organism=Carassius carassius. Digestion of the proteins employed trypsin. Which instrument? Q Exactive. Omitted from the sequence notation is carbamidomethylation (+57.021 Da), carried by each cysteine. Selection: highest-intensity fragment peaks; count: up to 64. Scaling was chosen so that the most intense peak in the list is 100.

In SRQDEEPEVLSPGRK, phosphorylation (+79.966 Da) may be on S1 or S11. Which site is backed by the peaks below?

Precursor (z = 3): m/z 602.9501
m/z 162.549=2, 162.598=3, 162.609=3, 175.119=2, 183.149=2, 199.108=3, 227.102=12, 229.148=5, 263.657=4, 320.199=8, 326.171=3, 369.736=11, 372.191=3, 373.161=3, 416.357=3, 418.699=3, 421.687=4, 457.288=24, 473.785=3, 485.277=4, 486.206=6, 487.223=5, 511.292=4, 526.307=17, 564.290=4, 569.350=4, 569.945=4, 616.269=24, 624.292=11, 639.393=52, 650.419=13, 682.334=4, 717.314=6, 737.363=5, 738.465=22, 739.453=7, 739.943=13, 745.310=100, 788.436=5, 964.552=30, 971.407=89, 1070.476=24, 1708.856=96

Ion evidence (b6 at 745.310, b8 at 971.407 and b9 at 1070.476) fits S11, not S1. Site = S11; peptide = SRQDEEPEVLS(+79.97)PGRK.

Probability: 0.99
Ion assignments:
| m/z | ion |
|---|---|
| 199.108 | EP-CO internal |
| 227.102 | EP internal |
| 229.148 | y4++ |
| 263.657 | y5-H3PO4++ |
| 320.199 | y6-H3PO4++ |
| 326.171 | PEV internal |
| 369.736 | y7-H3PO4++ |
| 373.161 | b6++ |
| 421.687 | b7++ |
| 457.288 | y4 |
| 486.206 | b8++ |
| 487.223 | b4 |
| 526.307 | y5-H3PO4 |
| 616.269 | b5 |
| 624.292 | y5 |
| 639.393 | y6-H3PO4 |
| 717.314 | a6 |
| 737.363 | y6 |
| 738.465 | y7-H3PO4 |
| 745.310 | b6 |
| 964.552 | y9-H3PO4 |
| 971.407 | b8 |
| 1070.476 | b9 |